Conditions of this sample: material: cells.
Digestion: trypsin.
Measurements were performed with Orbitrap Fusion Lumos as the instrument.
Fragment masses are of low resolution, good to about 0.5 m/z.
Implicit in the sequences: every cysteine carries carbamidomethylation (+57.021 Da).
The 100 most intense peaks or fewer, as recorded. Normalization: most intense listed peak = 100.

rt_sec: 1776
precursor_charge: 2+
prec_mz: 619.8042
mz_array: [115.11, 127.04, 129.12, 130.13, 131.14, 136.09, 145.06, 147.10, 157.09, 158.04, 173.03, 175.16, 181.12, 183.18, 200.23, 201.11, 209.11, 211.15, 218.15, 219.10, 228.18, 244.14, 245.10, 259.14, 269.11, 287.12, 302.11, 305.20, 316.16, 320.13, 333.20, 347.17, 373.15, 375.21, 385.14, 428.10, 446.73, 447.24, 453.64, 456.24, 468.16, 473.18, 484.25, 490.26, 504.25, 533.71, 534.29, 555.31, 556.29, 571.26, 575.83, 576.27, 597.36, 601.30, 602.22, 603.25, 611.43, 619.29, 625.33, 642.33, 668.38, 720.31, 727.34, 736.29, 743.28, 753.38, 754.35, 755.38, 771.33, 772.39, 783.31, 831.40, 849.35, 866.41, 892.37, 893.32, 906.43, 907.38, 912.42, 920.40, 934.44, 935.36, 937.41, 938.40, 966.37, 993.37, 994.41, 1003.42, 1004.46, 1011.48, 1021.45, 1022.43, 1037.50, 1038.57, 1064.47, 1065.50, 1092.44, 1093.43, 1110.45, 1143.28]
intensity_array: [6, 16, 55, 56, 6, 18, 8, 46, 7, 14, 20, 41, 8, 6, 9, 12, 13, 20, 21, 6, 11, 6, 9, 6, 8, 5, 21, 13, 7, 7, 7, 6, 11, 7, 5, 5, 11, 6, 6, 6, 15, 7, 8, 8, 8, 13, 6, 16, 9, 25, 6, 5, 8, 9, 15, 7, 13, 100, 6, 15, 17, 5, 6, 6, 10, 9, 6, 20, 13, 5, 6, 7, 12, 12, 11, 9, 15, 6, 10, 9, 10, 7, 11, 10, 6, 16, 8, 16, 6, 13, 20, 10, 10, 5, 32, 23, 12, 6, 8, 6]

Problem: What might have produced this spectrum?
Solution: GDEALREYSAK, firm, 99%

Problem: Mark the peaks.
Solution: 147.10 = y1; 218.15 = y2; 305.20 = y3; 597.36 = y5; 866.41 = y7; 937.41 = y8; 173.03 = b2; 302.11 = b3; 373.15 = b4; 642.33 = b6; 771.33 = b7; 934.44 = b8; 1021.45 = b9; 1092.44 = b10; 129.12 = y1-H2O; 130.13 = y1-NH3; 201.11 = y2-NH3; 287.12 = y3-H2O; 625.33 = b6-NH3; 1003.42 = b9-H2O; 145.06 = a2; 468.16 = y4 or b5-H2O; 753.38 = y6 or b7-H2O; 136.09 = imm(Y); 772.39 = b7 isotope; 935.36 = b8 isotope; 1022.43 = b9 isotope; 1093.43 = b10 isotope